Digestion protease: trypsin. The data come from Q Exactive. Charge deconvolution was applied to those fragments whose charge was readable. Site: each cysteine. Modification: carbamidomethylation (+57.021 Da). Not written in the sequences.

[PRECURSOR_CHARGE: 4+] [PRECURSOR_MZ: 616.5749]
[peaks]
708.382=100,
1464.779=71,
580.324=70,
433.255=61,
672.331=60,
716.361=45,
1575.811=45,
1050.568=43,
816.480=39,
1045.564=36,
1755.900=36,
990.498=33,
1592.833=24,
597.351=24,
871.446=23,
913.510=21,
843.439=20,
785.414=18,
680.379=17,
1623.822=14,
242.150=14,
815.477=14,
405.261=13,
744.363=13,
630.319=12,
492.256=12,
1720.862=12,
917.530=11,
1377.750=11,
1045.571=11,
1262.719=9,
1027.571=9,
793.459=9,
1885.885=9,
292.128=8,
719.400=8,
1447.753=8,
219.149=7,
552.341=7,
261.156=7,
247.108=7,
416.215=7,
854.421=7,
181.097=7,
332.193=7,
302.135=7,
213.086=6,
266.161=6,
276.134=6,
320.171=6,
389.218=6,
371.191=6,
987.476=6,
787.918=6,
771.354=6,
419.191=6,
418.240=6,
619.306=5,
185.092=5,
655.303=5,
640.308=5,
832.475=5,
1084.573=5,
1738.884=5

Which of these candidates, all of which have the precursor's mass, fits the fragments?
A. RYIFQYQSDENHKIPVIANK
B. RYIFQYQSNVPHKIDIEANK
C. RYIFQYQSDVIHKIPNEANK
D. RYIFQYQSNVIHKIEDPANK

RYIFQYQSDVIHKIPNEANK, choice C.

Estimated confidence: 99%
Peak identities: y2 (261.156), int HK (266.161), int FQ (276.134), int QY (292.128), int SDV (302.135), b2 (320.171), y3 (332.193), int IFQ (389.218), a3 (405.261), b3 (433.255), b4 (580.324), y6-NH3 (655.303), y6 (672.331), y12-H2O^2+ (680.379), b5 (708.382), y7 (785.414), y14-H2O^2+ (787.918), b6-NH3 (854.421), b6 (871.446), y8 (913.510), y9 (1050.568), y11 (1262.719), y12 (1377.750), y13-NH3 (1447.753), y13 (1464.779), y14-NH3 (1575.811), y14 (1592.833), y15-NH3 (1738.884), y15 (1755.900)